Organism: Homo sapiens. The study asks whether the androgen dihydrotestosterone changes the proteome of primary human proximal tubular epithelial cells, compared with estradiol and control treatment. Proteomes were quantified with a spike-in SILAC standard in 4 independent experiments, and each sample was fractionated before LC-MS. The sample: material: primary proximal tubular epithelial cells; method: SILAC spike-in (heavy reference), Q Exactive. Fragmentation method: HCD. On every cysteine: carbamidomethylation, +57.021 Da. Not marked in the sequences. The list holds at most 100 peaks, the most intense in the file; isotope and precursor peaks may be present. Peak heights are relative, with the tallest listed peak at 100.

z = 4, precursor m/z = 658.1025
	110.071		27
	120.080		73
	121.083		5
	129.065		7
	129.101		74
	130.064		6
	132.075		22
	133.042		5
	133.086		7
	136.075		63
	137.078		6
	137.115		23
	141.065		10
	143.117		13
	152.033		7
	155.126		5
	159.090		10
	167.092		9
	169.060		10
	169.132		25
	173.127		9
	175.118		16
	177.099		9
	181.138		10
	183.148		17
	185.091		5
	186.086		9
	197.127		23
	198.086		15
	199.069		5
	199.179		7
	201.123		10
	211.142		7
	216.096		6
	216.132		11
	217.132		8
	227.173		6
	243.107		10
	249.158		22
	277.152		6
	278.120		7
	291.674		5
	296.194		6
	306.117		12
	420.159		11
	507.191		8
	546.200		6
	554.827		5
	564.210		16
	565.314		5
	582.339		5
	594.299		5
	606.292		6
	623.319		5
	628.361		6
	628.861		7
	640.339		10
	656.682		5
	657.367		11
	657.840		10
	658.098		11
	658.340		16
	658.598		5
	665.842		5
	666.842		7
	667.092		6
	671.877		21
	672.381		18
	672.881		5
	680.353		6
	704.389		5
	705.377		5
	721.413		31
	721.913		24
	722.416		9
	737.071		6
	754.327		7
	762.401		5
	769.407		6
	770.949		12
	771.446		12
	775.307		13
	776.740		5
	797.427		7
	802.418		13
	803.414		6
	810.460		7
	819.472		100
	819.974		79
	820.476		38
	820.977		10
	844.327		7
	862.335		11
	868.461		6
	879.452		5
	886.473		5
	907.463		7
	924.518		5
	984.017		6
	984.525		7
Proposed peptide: (ac)-QHNSGPNSKPVVSFIAGLTAPPGRR (prob. 90%)
Modifications: acetylation on the N-terminus; Elemental formula: C115H185N37O34; Precursor mass error: -2.9 ppm; Intensity explained: 41%; Bonds covered: 9 of 24; Protein: Succinate--CoA ligase [ADP/GDP-forming] subunit alpha, mitochondrial (SUCLG1, P53597); Protein positions: 272-296; Protein's organism: Homo sapiens; Measured neutral mass: 2628.381 Da; Order not fixed by the main ion series: Q1-K9, I15-A16, G17-A20, P21-R24
Explained peaks: y16++ (819.472), y16++ M+1 (819.974), imm(F) (120.080), y16++ M+2 (820.476), y14++ (721.413), imm(H) (110.071), y14++ M+1 (721.913), y13++ (671.877), y13++ M+1 (672.381), y1 (175.118), y15++ (770.949), y15++ M+1 (771.446), prec++++ (658.098), y16++ M+3 (820.977), y14++ M+2 (722.416), y12++ M+1 (628.861), y16-H2O++ (810.460), y12++ (628.361), internal-PVV (296.194), y5++ (291.674), y5-NH3 (565.314), y5 (582.339), y13++ M+2 (672.881), y11++ (554.827), y9 (924.518), imm(F) M+1 (121.083)